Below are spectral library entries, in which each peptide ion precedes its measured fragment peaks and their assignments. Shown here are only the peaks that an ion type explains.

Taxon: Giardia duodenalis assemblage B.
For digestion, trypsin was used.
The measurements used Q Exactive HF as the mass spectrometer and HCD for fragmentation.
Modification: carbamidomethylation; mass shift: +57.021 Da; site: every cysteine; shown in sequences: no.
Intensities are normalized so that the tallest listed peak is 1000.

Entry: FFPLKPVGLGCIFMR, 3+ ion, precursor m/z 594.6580
<pre>
add_peak(133.04, 31) = imm(C(cam))
add_peak(169.13, 75) = int. PV-CO
add_peak(175.12, 116) = y1
add_peak(183.15, 377) = int. PL-CO
add_peak(197.13, 40) = int. PV
add_peak(211.14, 225) = int. PL
add_peak(218.06, 37) = int. GC
add_peak(242.19, 117) = int. LK
add_peak(254.15, 32) = int. PVG
add_peak(267.15, 842) = a2
add_peak(289.13, 25) = y2-NH3
add_peak(295.14, 127) = b2
add_peak(306.16, 59) = y2
add_peak(325.22, 32) = int. KPV
add_peak(339.24, 237) = int. PLK
add_peak(367.23, 41) = int. PVGL
add_peak(453.23, 221) = y3
add_peak(496.61, 56) = y13+++
add_peak(566.31, 139) = y4
add_peak(575.30, 103) = y10++
add_peak(592.38, 59) = int. PLKPVG
add_peak(639.35, 223) = y11++
add_peak(726.34, 86) = y5
add_peak(744.42, 85) = y13++
add_peak(783.36, 307) = y6
add_peak(896.45, 53) = y7
add_peak(953.47, 190) = y8
add_peak(1052.54, 79) = y9
add_peak(1149.59, 1000) = y10
add_peak(1277.68, 33) = y11
</pre>
Confidence in the match: 0.99

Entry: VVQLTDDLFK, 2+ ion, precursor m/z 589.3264
<pre>
add_peak(84.04, 181) = imm(Q-NH3)
add_peak(84.08, 137) = imm(K-NH3)
add_peak(86.10, 897) = imm(L/I)
add_peak(101.07, 408) = imm(Q)
add_peak(120.08, 320) = imm(F)
add_peak(129.10, 218) = y1-H2O
add_peak(130.09, 99) = y1-NH3
add_peak(147.11, 227) = y1
add_peak(171.15, 1000) = a2
add_peak(187.14, 222) = int. LT-CO
add_peak(197.13, 146) = int. LT-H2O
add_peak(199.14, 338) = b2
add_peak(214.15, 88) = int. QL-CO
add_peak(215.14, 64) = int. LT
add_peak(228.13, 125) = int. VQ
add_peak(242.15, 77) = int. QL
add_peak(294.18, 190) = y2
add_peak(327.20, 167) = b3
add_peak(332.11, 100) = int. TDD
add_peak(369.69, 39) = y6++
add_peak(407.27, 105) = y3
add_peak(445.19, 82) = int. LTDD
add_peak(481.25, 300) = y8-H2O++
add_peak(522.29, 139) = y4
add_peak(637.32, 121) = y5
add_peak(738.37, 305) = y6
add_peak(851.45, 305) = y7
add_peak(961.50, 68) = y8-H2O
add_peak(962.48, 200) = y8-NH3
add_peak(979.51, 130) = y8
</pre>
Confidence in the match: 0.99

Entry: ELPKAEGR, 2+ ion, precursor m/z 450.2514
<pre>
add_peak(70.07, 273) = imm(P)
add_peak(84.05, 71) = imm(E-H2O)
add_peak(84.08, 359) = imm(K-NH3)
add_peak(86.10, 166) = imm(L/I)
add_peak(102.06, 115) = a1
add_peak(112.09, 56) = imm(R-NH3)
add_peak(158.09, 65) = y1-NH3
add_peak(175.12, 210) = y1
add_peak(215.14, 433) = a2
add_peak(225.12, 35) = b2-H2O
add_peak(226.15, 133) = int. PK
add_peak(232.14, 87) = y2
add_peak(243.13, 57) = b2
add_peak(280.66, 56) = y5++
add_peak(320.67, 31) = y6-NH3++
add_peak(329.19, 1000) = y6++
add_peak(361.18, 73) = y3
add_peak(385.73, 54) = y7++
add_peak(432.22, 325) = y4
add_peak(441.25, 218) = p-H2O++
add_peak(560.32, 143) = y5
add_peak(657.37, 413) = y6
</pre>
Confidence in the match: 0.99

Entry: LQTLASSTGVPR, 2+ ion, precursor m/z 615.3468
<pre>
add_peak(86.10, 1000) = imm(L/I)
add_peak(101.07, 86) = imm(Q)
add_peak(175.12, 212) = y1
add_peak(225.12, 236) = b2-NH3
add_peak(242.15, 572) = b2
add_peak(255.15, 68) = y2-NH3
add_peak(272.17, 264) = y2
add_peak(325.19, 158) = b3-H2O
add_peak(326.17, 72) = b3-NH3
add_peak(343.20, 184) = b3
add_peak(428.26, 64) = y4
add_peak(438.27, 52) = b4-H2O
add_peak(529.31, 90) = y5
add_peak(549.80, 76) = y11-H2O++
add_peak(606.34, 78) = p-H2O++
add_peak(685.37, 59) = y7-H2O
add_peak(703.37, 528) = y7
add_peak(774.41, 562) = y8
add_peak(887.50, 342) = y9
add_peak(970.52, 79) = y10-H2O
add_peak(988.54, 898) = y10
</pre>
Confidence in the match: 0.99

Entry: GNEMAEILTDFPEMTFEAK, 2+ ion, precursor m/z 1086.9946
<pre>
add_peak(172.07, 232) = b2
add_peak(201.09, 151) = int. AE
add_peak(215.14, 71) = int. LT
add_peak(218.15, 130) = y2
add_peak(284.09, 150) = b3-NH3
add_peak(301.11, 444) = b3
add_peak(314.17, 98) = int. AEI
add_peak(332.13, 172) = int. EMA
add_peak(347.19, 82) = y3
add_peak(415.13, 139) = b4-NH3
add_peak(432.16, 91) = b4
add_peak(486.17, 140) = b5-NH3
add_peak(494.26, 205) = y4
add_peak(503.19, 129) = b5
add_peak(595.31, 199) = y5
add_peak(606.25, 90) = int. PEMTF
add_peak(614.22, 73) = b6-H2O
add_peak(615.20, 206) = b6-NH3
add_peak(632.24, 226) = b6
add_peak(717.32, 77) = a7
add_peak(726.35, 265) = y6
add_peak(728.29, 249) = b7-NH3
add_peak(735.30, 86) = int. PEMTFE
add_peak(745.32, 164) = b7
add_peak(858.40, 81) = b8
add_peak(934.44, 79) = y8-H2O
add_peak(952.44, 1000) = y8
add_peak(1099.51, 716) = y9
add_peak(1214.53, 364) = y10
add_peak(1315.59, 930) = y11
add_peak(1410.64, 117) = y12-H2O
add_peak(1428.67, 893) = y12
add_peak(1541.75, 325) = y13
add_peak(1652.78, 83) = y14-H2O
add_peak(1670.79, 180) = y14
</pre>
Confidence in the match: 0.99

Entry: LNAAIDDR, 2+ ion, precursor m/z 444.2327
<pre>
add_peak(86.10, 1000) = imm(L/I)
add_peak(87.06, 34) = imm(N)
add_peak(115.09, 32) = int. AA-CO
add_peak(143.08, 19) = int. AA
add_peak(158.09, 65) = y1-NH3
add_peak(175.12, 284) = y1
add_peak(186.09, 84) = int. NA
add_peak(200.14, 79) = a2
add_peak(211.11, 143) = b2-NH3
add_peak(228.13, 377) = b2
add_peak(257.12, 33) = int. NAA
add_peak(273.12, 21) = y2-NH3
add_peak(282.14, 50) = b3-NH3
add_peak(290.15, 441) = y2
add_peak(299.17, 139) = b3
add_peak(353.18, 52) = b4-NH3
add_peak(370.21, 20) = b4
add_peak(405.17, 150) = y3
add_peak(518.26, 301) = y4
add_peak(589.29, 224) = y5
add_peak(660.33, 381) = y6
add_peak(757.34, 43) = y7-NH3
add_peak(774.37, 103) = y7
</pre>
Confidence in the match: 0.99